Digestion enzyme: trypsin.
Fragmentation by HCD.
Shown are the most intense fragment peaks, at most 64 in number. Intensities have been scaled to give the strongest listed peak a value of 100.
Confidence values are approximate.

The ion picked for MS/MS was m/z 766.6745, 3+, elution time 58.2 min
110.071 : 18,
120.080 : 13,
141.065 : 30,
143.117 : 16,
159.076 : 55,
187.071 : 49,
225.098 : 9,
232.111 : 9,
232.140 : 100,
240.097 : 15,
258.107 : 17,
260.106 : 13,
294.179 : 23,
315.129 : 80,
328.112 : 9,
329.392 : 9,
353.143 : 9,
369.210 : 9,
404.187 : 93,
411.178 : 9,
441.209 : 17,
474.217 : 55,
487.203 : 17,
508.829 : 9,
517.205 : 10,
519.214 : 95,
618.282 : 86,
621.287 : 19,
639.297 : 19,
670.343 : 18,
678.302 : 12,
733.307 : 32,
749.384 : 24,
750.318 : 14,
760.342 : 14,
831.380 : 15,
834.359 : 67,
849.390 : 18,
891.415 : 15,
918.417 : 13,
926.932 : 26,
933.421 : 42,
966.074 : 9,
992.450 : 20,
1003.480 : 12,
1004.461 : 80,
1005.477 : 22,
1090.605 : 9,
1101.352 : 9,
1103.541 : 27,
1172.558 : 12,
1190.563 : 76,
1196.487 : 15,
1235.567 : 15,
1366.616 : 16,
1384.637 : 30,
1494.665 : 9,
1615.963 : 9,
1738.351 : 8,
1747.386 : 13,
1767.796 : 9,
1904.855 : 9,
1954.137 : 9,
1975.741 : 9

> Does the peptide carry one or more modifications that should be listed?
Yes, specifically deamidation on N18.

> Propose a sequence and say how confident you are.
GEQMASYFGHSVAVTDVN(deam)GDGR
Probability: 0.99

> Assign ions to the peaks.
110.071 immonium H | 120.080 immonium F | 159.076 a2 | 187.071 b2 | 225.098 int(HS) | 232.111 int(QM-CO) | 232.140 y2 | 240.097 int(EQ-H2O) | 258.107 int(EQ) | 260.106 int(QM) | 315.129 b3 | 404.187 y4 | 517.205 b5 | 519.214 y5 | 618.282 y6 | 733.307 y7 | 834.359 y8 | 891.415 y17++ | 918.417 y18-NH3++ | 926.932 y18++ | 933.421 y9 | 992.450 y19++ | 1004.461 y10 | 1103.541 y11 | 1172.558 y12-H2O | 1190.563 y12 | 1366.616 y14-H2O | 1384.637 y14

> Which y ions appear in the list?
y2, y4, y5, y6, y7, y8, y9, y10, y11, y12, y14, y17, y18 and y19.